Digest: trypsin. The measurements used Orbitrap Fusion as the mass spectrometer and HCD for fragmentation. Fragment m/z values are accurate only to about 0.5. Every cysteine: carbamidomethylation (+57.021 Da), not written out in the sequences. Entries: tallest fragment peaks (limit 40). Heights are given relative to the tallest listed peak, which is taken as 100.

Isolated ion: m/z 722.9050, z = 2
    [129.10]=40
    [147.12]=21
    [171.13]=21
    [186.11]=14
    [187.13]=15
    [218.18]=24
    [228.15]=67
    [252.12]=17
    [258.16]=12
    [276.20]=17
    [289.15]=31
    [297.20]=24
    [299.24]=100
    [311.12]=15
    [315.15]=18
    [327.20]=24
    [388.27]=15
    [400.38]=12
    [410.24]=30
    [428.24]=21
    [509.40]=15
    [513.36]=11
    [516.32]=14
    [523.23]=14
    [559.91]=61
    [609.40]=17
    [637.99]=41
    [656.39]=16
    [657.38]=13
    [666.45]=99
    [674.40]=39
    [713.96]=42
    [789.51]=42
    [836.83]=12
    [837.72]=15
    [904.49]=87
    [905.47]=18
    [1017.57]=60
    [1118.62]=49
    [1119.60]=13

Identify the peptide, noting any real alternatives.
IGGVTLDDGTKVAAK, almost certain, 99%

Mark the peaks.
a4 299.24
y14++ 666.45
y9 904.49
b3 228.15
y11++ 559.91
y10 1017.57
y11 1118.62
precursor-H2O++ 713.96
y8 789.51
y13++ 637.99
y1-H2O 129.10
y7 674.40
y3 289.15
b5-H2O 410.24
b4 327.20
y2 218.18
b2 171.13
y1 147.12
b5 428.24
y9 M+1 905.47
y12++ 609.40
b7 656.39
y4 388.27
y10++ 509.40
b6-H2O 523.23
y5 516.32
y11 M+1 1119.60
a6 513.36

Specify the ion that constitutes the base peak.
The ion at m/z 299.24 is a4, corresponding to the first 4 residues (IGGV), charge 1+, minus CO.

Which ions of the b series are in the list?
b2, b3, b4, b5 and b7.

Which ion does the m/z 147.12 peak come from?
m/z 147.12 represents y1, namely the last residue (K), charge 1+.

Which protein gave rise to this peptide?
Catalase (NS258_05565, A0A147IJX5, Sphingomonas sanguinis), residues 605 to 619; the same sequence is also encoded elsewhere (other genes: 1).